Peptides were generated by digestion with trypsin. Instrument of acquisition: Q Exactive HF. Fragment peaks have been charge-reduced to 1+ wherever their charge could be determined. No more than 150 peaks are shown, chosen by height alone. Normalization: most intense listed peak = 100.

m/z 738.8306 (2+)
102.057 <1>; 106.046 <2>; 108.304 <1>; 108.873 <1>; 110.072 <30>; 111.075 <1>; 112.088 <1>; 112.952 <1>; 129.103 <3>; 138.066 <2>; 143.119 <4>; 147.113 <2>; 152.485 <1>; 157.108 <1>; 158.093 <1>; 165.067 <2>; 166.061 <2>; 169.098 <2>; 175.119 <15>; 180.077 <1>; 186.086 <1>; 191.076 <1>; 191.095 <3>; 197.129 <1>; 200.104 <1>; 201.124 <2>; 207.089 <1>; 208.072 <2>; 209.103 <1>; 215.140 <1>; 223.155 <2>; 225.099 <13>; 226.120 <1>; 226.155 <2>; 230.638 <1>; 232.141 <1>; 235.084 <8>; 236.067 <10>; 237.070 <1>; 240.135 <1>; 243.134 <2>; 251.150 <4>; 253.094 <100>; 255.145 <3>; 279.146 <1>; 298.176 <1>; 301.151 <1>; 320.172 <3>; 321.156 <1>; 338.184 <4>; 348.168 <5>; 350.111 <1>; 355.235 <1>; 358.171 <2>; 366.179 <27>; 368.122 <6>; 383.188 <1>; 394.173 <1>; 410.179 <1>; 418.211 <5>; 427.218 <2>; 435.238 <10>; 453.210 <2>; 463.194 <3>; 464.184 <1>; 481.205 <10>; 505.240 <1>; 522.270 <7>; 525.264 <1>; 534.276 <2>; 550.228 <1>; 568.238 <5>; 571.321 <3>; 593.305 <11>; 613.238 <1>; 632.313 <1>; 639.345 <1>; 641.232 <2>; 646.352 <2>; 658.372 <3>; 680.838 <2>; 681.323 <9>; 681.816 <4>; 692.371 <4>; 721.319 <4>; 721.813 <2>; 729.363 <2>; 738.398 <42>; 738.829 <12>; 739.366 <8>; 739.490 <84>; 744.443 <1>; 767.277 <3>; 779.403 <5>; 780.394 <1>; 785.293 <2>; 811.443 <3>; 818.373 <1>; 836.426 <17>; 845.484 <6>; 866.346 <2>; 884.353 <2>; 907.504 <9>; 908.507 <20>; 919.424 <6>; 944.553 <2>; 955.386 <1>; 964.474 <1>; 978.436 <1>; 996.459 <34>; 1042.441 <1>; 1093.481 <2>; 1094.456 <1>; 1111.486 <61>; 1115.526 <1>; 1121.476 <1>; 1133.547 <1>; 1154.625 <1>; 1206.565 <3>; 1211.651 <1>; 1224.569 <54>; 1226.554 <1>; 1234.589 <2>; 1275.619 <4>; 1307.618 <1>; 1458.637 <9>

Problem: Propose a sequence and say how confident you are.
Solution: DHLDC(+57.02)GSVASPYR
Estimated confidence: 99%
Next best: none in contention

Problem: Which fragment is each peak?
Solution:
110.07: immonium H
111.08: immonium H isotope
112.09: immonium R-NH3
157.11: y1-H2O
158.09: y1-NH3
175.12: y1
223.16: internal-HL-CO
225.10: a2
235.08: b2-H2O
251.15: internal-HL
253.09: b2
320.17: y2-H2O
321.16: y2-NH3
338.18: y2
348.17: b3-H2O
366.18: b3
418.21: y3-NH3
435.24: y3
453.21: a4
463.19: b4-H2O
481.21: b4
505.24: y4-NH3
522.27: y4
593.31: y5
613.24: a5
641.23: b5
681.32: y12++
692.37: y6
738.83: precursor++
767.28: b7-H2O
779.40: y7
785.29: b7
836.43: y8
866.35: b8-H2O
884.35: b8
955.39: b9
978.44: y9-H2O
996.46: y9
1042.44: b10
1093.48: y10-H2O
1094.46: y10-NH3
1111.49: y10
1121.48: b11-H2O
1206.57: y11-H2O
1224.57: y11

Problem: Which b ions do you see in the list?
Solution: b2, b3, b4, b5, b7, b8, b9 and b10.

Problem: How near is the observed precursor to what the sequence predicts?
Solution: The deviation from the calculated m/z of 738.8304 is +0.2 ppm.